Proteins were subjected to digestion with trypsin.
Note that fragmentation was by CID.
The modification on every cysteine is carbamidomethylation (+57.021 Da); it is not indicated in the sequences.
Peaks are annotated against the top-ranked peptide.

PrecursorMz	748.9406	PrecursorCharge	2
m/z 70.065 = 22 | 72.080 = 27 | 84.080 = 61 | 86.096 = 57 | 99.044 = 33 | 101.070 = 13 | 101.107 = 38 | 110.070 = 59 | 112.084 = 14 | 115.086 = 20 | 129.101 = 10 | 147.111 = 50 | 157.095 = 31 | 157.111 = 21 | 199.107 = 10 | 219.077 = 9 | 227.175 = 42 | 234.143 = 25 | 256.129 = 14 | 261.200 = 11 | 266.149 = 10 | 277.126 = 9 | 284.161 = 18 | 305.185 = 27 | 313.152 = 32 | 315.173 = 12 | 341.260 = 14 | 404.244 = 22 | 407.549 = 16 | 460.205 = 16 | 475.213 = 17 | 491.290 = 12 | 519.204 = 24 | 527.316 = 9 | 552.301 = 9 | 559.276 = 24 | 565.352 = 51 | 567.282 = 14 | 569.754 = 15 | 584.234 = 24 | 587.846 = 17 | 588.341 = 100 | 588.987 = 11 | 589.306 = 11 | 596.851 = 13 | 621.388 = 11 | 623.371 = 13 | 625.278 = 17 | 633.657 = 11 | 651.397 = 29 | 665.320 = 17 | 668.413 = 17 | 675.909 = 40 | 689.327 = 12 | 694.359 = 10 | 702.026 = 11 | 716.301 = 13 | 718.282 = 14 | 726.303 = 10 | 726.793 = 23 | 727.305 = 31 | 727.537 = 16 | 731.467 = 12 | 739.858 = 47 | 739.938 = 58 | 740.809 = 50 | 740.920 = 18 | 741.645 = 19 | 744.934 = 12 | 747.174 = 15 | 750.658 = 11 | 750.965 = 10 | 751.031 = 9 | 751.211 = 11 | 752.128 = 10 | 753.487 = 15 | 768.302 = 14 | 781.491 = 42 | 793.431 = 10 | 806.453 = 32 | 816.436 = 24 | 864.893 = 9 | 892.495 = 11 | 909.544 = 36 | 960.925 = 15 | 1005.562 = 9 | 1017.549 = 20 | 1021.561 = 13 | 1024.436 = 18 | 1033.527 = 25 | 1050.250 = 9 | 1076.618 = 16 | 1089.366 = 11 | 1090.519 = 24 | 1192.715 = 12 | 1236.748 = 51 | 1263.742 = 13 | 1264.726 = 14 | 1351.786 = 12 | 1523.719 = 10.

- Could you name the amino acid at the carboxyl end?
  Lysine (K)

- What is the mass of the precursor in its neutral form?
  Neutral mass = 2 × (m/z − 1.00728) = 1495.867 Da.

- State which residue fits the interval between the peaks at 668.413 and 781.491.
  gap=113.078; residue=leucine or isoleucine (L/I); residue mass=113.084

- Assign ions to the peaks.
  {"y6": 588.34, "imm. K-NH3": 84.08, "precursor-H2O++": 739.94, "imm. L/I": 86.10, "y1": 147.11, "b7": 781.49, "imm. K": 101.11, "b8": 909.54, "QPS internal": 313.15, "y3": 305.19, "imm. V": 72.08, "y2": 234.14, "y4": 404.24, "imm. P": 70.07, "PSV internal": 284.16, "b11-H2O++": 587.85, "b6": 668.41, "b10-NH3": 1076.62, "imm. Q": 101.07, "b11++": 596.85, "b12": 1263.74, "b12-H2O++": 623.37, "b11": 1192.72, "y5": 491.29, "y1-H2O": 129.10, "PSV-H2O internal": 266.15}

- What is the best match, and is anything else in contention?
  RLTPSLLQPSVASK
Estimated probability: 98%
Also possible: -

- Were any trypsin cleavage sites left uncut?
  1, after R1.

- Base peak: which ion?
  The identity of the m/z 588.341 peak is y6: the last 6 residues (PSVASK), charge 1+.

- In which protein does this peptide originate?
  IQ domain-containing protein N (A0A9L0S995), residues 1728 to 1741; it is shared, with other genes numbering 4.

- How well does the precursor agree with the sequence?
  Computed m/z 748.9434, giving -3.7 ppm error.